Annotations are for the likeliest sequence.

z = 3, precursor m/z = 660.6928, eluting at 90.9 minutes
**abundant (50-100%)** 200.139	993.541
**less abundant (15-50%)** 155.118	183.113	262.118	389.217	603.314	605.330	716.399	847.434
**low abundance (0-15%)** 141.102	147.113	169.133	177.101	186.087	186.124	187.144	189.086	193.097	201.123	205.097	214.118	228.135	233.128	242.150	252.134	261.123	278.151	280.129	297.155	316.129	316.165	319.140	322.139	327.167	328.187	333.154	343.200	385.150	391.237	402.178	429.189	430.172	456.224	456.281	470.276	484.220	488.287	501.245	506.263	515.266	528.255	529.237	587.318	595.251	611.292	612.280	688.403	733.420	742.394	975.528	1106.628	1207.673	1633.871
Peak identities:
147.113  y1
177.101  int(GF-CO)
183.113  int(VT-H2O)
186.087  int(QG)
186.124  int(NV-CO)
200.139  a2
201.123  int(VT)
205.097  int(GF)
214.118  int(NV)
228.135  b2
242.150  int(IQ)
261.123  y2-NH3
262.118  int(FN)
278.151  y2
319.140  int(GFN)
328.187  int(VDI)
333.154  int(QGF)
389.217  int(PYK)
391.237  y3
456.281  int(KVDI)
488.287  int(PYKV)
506.263  y4
587.318  y5-H2O
603.314  int(PYKVD)
605.330  y5
716.399  y6-NH3
733.420  y6
975.528  y8-H2O
993.541  y8
1106.628  y9
1207.673  y10
Suggested sequence: NIQGFNVTIPYKVDIMK (secure)
Theoretical neutral mass: 1979.0550 Da
Precursor error: +0.8 ppm
Share of listed intensity explained: 70%
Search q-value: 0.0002
Observed mass: 1979.057 Da

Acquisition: Sample origin: Priestia megaterium NBRC 15308 = ATCC 14581. The sample: strain: NBRC 15308 (ATCC 14581). Enzyme used for proteolysis: trypsin. Which instrument? Q Exactive.